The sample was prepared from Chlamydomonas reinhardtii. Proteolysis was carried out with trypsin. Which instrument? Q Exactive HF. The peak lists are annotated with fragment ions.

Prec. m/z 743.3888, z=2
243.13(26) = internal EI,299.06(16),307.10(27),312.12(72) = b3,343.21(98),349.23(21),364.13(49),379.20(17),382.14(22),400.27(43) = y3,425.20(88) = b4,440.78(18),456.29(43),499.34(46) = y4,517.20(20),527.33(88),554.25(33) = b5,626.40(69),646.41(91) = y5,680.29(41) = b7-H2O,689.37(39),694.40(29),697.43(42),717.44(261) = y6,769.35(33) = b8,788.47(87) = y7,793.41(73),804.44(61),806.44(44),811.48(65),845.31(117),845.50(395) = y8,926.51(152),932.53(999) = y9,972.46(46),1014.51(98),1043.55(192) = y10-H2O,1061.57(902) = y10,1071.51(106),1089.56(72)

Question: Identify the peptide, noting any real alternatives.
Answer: [Gln->pyro-Glu]-QAEIESGAAFVRPK 0.99

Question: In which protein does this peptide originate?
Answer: Uncharacterized protein (CHLRE_06g280650v5, A8J209), residues 58 to 71.